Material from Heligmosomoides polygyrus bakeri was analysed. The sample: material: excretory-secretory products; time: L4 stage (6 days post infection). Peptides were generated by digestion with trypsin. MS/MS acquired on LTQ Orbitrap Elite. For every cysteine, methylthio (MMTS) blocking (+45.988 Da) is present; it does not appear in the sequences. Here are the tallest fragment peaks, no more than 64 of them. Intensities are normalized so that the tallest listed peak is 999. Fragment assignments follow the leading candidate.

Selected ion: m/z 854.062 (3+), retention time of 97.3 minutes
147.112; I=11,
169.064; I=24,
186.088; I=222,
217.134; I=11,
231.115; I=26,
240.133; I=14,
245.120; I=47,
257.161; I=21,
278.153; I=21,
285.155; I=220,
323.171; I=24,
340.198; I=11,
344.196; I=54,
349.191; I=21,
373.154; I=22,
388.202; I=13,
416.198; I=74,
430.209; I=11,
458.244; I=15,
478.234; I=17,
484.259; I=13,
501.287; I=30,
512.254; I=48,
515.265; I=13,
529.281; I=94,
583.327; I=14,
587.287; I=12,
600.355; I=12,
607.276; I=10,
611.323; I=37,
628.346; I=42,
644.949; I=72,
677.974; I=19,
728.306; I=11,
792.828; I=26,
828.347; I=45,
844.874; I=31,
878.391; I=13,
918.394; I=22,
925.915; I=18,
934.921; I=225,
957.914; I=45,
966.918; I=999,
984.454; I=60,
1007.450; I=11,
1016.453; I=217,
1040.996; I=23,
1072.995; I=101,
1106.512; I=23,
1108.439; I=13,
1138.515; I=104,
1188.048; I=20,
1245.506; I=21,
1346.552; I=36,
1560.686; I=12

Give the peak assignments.
- y1, 147.112
- y2, 278.153
- y3, 349.191
- y4, 478.234
- y5, 607.276
- y8, 878.391
- y10, 1108.439
- y11, 1245.506
- y12, 1346.552
- y14, 1560.686
- y16^2, 844.874
- y17^2, 918.394
- y18^2, 966.918
- y19^2, 1016.453
- y20^2, 1072.995
- y21^2, 1138.515
- y22^2, 1188.048
- b2, 186.088
- b3, 285.155
- b4, 416.198
- b5, 529.281
- b6, 628.346
- y18-64^2, 934.921
- y18-18^2, 957.914
- y19-64^2, 984.454
- y19-18^2, 1007.450
- y20-64^2, 1040.996
- y21-64^2, 1106.512
- b2-17, 169.064
- b5-17, 512.254
- b6-17, 611.323
- a3, 257.161
- a4, 388.202
- a5, 501.287
- a6, 600.355
- internal VM, 231.115
- internal PM[Oxidation]GA, 373.154
- internal NVML, 458.244
- internal PM[Oxidation]GATI, 587.287

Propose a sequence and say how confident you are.
ANVMLVPM[Oxidation]GATITHDDEAAEEAMK, probability 99%

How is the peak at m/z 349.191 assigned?
Ion y3 is the peak at m/z 349.191: the last 3 residues (AMK), charge 1+.